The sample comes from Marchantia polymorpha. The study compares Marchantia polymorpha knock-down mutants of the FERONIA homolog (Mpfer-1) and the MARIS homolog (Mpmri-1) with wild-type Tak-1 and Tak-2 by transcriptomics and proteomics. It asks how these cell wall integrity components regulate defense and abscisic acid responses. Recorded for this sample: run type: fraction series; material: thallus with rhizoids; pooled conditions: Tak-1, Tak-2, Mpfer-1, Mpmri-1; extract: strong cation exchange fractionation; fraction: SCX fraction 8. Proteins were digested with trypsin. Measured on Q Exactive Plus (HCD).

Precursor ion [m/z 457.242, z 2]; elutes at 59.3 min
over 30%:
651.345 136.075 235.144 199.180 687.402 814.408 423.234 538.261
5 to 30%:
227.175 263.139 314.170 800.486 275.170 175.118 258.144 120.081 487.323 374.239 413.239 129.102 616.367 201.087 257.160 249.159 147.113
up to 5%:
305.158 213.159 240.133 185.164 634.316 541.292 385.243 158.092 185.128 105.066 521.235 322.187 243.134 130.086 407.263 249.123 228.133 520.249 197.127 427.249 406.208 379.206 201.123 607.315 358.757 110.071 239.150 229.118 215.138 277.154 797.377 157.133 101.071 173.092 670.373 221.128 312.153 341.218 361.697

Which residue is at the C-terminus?
Residue: arginine (R).

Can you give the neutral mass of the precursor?
Take the m/z, subtract 1.00728, multiply what remains by 2, and you get 912.469 Da.

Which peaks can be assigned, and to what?
y5	651.345
immonium Y	136.075
a2	235.144
y6	814.408
y3	423.234
y4	538.261
b2	263.139
y1	175.118
immonium F	120.081
YL-CO internal	249.159
y2-NH3	305.158
y5-NH3	634.316
y1-NH3	158.092
y4-NH3	521.235
y2	322.187
TF internal	249.123
y4-H2O	520.249
y3-NH3	406.208
LD-CO internal	201.123
LD internal	229.118
YL internal	277.154
y6-NH3	797.377
TF-CO internal	221.128

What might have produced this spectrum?
VYLDTFR
Match confidence: 0.99
Likely also present: LLAELVQK, charge 2, m/z 457.29; its peaks: y1 147.113, b2 227.175, y2 275.170, y3 374.239, y4 487.323, y5 616.367, y6 687.402, y7 800.486